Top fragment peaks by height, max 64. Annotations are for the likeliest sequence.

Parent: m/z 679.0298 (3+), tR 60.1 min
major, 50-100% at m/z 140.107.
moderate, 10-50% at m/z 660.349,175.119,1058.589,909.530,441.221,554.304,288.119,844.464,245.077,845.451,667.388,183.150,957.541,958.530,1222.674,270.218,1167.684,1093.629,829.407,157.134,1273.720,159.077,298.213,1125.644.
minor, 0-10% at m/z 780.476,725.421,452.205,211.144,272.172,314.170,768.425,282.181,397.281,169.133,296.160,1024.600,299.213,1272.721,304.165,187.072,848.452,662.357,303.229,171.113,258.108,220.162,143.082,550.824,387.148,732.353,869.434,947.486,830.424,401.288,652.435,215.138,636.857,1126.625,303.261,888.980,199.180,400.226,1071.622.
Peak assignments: y1 +R at 175.119; y2 +E at 304.165; y3 +H at 441.221; y4 +I at 554.304; y5 +L at 667.388; y6 +L at 780.476; y7 +E at 909.530; y8 +K(+56.03) at 1093.629; y9 +E at 1222.674; y11++ +EK(+56.03) at 768.425; b2 +AA at 143.082; b3 +D at 258.108; b4 +E at 387.148
Best hit: AADEIEK(+56.03)EK(+56.03)ELLIHER (prob. 90%)
Elemental formula: C89H147N23O31; Theoretical neutral mass: 2034.0633 Da; Matched intensity: 22%; Protein: Ubiquitin thioesterase otulin (OTULIN, Q96BN8); Residues: 58-73; Protein's organism: Homo sapiens; Neutral mass: 2034.068 Da; Order taken from the database: E6-K7

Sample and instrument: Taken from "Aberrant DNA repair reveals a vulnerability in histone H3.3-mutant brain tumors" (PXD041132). Species of origin: Homo sapiens. Sample details: strain: U2OS; material: cells (histone gel bands from total extract). Enzyme: trypsin. These are HCD spectra acquired on Q Exactive HF.